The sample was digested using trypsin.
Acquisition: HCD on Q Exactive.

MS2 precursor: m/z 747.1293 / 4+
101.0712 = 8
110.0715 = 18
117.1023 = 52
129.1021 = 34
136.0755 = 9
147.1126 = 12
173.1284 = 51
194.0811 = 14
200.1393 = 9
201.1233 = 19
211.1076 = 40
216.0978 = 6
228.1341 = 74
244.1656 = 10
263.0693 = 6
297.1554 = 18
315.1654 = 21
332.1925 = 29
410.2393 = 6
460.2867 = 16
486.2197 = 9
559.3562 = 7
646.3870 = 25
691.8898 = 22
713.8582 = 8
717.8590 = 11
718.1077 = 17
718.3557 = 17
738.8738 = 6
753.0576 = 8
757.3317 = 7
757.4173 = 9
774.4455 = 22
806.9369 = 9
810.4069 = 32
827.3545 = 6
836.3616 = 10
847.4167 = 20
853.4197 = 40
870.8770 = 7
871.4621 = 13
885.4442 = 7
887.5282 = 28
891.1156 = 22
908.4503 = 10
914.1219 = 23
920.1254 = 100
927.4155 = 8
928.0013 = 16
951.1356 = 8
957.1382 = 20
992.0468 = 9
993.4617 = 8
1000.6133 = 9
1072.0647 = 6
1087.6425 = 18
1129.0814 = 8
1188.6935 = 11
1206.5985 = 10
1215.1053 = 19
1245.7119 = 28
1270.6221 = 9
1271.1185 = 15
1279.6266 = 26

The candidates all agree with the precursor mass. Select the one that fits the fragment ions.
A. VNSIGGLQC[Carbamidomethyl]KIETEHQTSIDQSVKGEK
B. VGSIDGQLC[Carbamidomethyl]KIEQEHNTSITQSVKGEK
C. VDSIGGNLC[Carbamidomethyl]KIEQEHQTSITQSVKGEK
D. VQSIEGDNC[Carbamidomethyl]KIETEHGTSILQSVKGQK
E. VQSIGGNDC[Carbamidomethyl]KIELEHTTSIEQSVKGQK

D, sequence VQSIEGDNC[Carbamidomethyl]KIETEHGTSILQSVKGQK. Matched b and y ions by option: 2 for A, 1 for B, 1 for C, 28 for D and 13 for E.

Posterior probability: 99%
Identified fragments:
101.0712,imm Q
110.0715,imm H
129.1021,y1-H2O+
147.1126,y1+
173.1284,int(SI-CO)
200.1393,a2+
201.1233,int(SI)
211.1076,b2-NH3+
216.0978,int(QS)
228.1341,b2+
297.1554,b3-H2O+
315.1654,b3+
332.1925,y3+
410.2393,b4-H2O+
460.2867,y4+
559.3562,y5+
646.3870,y6+
691.8898,y13++
753.0576,y20+++
757.4173,y7-NH3+
774.4455,y7+
806.9369,y15++
810.4069,y22+++
853.4197,y23+++
871.4621,y16++
885.4442,b24+++
887.5282,y8+
891.1156,y24+++
920.1254,y25+++
928.0013,y17++
992.0468,y18++
1000.6133,y9+
1072.0647,y19++
1087.6425,y10+
1129.0814,y20++
1188.6935,y11+
1206.5985,y22-NH3++
1215.1053,y22++
1245.7119,y12+
1270.6221,y23-H2O++
1271.1185,y23-NH3++
1279.6266,y23++